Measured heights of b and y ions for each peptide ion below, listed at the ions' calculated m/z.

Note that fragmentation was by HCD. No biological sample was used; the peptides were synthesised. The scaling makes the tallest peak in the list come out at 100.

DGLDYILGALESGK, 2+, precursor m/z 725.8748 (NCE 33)
147.113	3	y1
173.056	9	b2
204.134	7	y2
286.140	27	b3
291.166	26	y3
401.167	38	b4
420.209	17	y4
533.293	17	y5
564.230	28	b5
604.330	16	y6
661.352	89	y7
677.314	12	b6
774.436	100	y8
790.398	2	b7
887.520	49	y9
918.457	1	b9
1050.583	27	y10
1165.610	34	y11

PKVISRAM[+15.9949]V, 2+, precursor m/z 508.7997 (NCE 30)
118.086	2	y1
226.155	53	b2
325.223	30	b3
438.307	5	b4
450.260	8	b8(2+)
460.273	33	y8(2+)
492.260	3	y4
579.292	20	y5
692.376	58	y6
752.478	2	b7
791.444	100	y7
919.539	11	y8

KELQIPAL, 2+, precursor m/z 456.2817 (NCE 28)
132.102	28	y1
203.139	7	y2
250.147	2	b4(2+)
258.145	3	b2
300.192	78	y3
306.689	3	b5(2+)
355.216	8	b6(2+)
371.229	8	b3
413.276	7	y4
499.287	19	b4
612.372	100	b5
709.424	2	b6
780.461	41	b7

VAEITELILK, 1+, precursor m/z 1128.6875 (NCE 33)
147.113	5	y1
171.113	9	b2
260.197	13	y2
300.155	40	b3
373.281	16	y3
413.239	26	b4
486.365	31	y4
514.287	17	b5
615.408	11	y5
643.330	96	b6
716.455	20	y6
756.414	100	b7
829.539	7	y7
869.498	30	b8
958.582	4	y8
982.582	5	b9
1029.619	3	y9

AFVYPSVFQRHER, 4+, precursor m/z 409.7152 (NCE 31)
175.119	19	y1
219.113	20	b2
291.488	1	y6(3+)
304.162	1	y2
318.181	10	b3
363.194	4	y5(2+)
385.872	22	y9(3+)
436.728	32	y6(2+)
440.227	2	y10(3+)
441.220	5	y3
481.245	2	b4
486.262	22	y7(2+)
522.272	2	y12(3+)
529.778	45	y8(2+)
578.297	100	b5
659.836	18	y10(2+)
709.370	2	y11(2+)

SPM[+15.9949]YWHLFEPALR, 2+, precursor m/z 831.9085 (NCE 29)
175.119	19	y1
185.092	7	b2
288.203	4	y2
332.127	11	b3
359.240	2	y3
456.293	75	y4
491.777	15	y8(2+)
495.191	31	b4
584.817	10	y9(2+)
585.336	28	y5
652.792	2	b10(2+)
666.348	21	y10(2+)
681.270	18	b5
688.311	1	b11(2+)
732.404	65	y6
739.866	39	y11(2+)
788.392	32	y12(2+)
818.329	20	b6
845.488	69	y7
931.413	18	b7
982.547	100	y8
1078.481	7	b8
1168.626	41	y9
1207.524	19	b9
1331.690	24	y10
1375.614	2	b11
1478.725	5	y11
1488.698	2	b12

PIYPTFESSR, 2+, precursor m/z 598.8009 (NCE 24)
211.144	57	b2
349.183	2	y3
374.207	42	b3
412.201	8	y7(2+)
478.226	1	y4
493.733	38	y8(2+)
625.294	3	y5
726.342	5	y6
823.394	100	y7
986.458	71	y8
1099.542	6	y9